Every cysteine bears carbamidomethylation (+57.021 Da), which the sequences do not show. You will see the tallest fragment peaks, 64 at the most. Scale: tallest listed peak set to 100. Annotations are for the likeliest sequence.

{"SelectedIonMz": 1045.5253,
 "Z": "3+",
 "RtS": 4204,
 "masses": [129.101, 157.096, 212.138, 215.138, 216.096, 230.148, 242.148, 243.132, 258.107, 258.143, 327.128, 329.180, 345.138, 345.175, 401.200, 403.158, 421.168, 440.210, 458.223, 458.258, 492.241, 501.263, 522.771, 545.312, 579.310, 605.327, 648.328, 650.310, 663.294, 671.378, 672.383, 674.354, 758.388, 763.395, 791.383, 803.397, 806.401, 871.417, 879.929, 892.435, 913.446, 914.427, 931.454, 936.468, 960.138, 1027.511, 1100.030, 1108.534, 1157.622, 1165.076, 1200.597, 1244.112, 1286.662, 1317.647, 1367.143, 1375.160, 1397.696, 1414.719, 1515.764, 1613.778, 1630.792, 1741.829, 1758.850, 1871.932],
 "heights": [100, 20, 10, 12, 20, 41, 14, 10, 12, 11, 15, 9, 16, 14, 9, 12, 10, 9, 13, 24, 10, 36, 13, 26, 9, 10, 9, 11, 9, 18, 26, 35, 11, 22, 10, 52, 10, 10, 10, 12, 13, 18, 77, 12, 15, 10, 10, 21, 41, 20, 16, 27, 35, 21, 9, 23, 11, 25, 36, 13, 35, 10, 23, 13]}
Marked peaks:
mz,ion
129.101,a1
157.096,b1
215.138,int(LE-CO)
216.096,int(SQ)
230.148,a2
242.148,int(QL)
243.132,int(LE)
258.107,int(QE)
258.143,b2
327.128,int(ESQ-H2O)
329.180,int(SQL)
345.138,int(ESQ)
345.175,int(TKD)
401.200,int(SALE)
421.168,int(DFSA)
458.223,int(LESQ)
492.241,int(TKDF)
501.263,b4
522.771,y8^2
545.312,y4
579.310,y9^2
648.328,b5
674.354,y5
758.388,y12^2
803.397,y6
806.401,b7
871.417,y14-NH3^2
879.929,y14^2
913.446,y7-H2O
914.427,y7-NH3
931.454,y7
936.468,y15^2
1027.511,y8-NH3
1100.030,y18-NH3^2
1108.534,y18^2
1157.622,y9
1165.076,y19^2
1200.597,y20^2
1244.112,y21^2
1286.662,y10
1317.647,y22^2
1375.160,y23^2
1397.696,y11-NH3
1414.719,y11
1515.764,y12
1613.778,y13-NH3
1630.792,y13
1741.829,y14-NH3
1758.850,y14
1871.932,y15
Candidate sequences:
1. (carb)-LTKDFSALESQLQDTQELLQEENRQK, probability 99%
Modifications: carbamylation on the N-terminus; Chemical formula: C132H216N38O50; Precursor error: +0.4 ppm; From protein: Myosin-9 (MYH9, P35579); Residues: 1299-1324; Taxon: Homo sapiens; Order taken from the database: E9-Q11, N23-K26

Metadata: Material from Homo sapiens was analysed. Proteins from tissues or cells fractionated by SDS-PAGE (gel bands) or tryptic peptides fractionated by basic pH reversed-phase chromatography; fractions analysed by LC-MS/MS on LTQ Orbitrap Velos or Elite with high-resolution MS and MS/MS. Sample conditions: clinical group: histologically normal; time: fetal; material: heart; extract: basic reversed-phase peptide fractionation; method: basic reversed-phase fractionation, LTQ Orbitrap Elite; fraction: 03. Protease for the digest: trypsin. Precursor fragmentation: HCD.